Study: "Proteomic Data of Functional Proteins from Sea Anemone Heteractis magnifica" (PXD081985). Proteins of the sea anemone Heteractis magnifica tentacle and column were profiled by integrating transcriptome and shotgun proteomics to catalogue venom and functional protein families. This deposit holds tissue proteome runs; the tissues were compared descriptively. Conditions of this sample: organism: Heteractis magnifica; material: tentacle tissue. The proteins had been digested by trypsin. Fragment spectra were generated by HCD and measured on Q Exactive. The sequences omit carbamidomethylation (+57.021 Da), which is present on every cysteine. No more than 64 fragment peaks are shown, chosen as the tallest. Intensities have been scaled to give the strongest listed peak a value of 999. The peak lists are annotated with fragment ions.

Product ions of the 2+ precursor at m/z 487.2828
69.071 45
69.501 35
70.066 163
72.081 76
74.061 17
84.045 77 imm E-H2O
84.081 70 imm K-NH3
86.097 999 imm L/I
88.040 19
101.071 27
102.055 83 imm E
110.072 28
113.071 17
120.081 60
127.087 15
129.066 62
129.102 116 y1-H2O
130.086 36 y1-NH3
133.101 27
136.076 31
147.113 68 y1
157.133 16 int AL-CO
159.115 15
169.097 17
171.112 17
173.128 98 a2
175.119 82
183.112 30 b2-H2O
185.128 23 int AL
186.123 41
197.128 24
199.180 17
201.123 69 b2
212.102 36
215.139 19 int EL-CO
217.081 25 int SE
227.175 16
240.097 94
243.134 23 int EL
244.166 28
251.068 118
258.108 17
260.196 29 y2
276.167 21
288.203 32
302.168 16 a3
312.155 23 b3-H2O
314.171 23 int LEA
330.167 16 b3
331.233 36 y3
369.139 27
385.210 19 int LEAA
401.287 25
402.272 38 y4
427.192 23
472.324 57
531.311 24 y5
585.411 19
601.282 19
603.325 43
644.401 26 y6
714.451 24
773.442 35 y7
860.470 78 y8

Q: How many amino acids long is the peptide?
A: Residue count: 9.

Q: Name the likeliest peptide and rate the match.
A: ISELEAALK, secure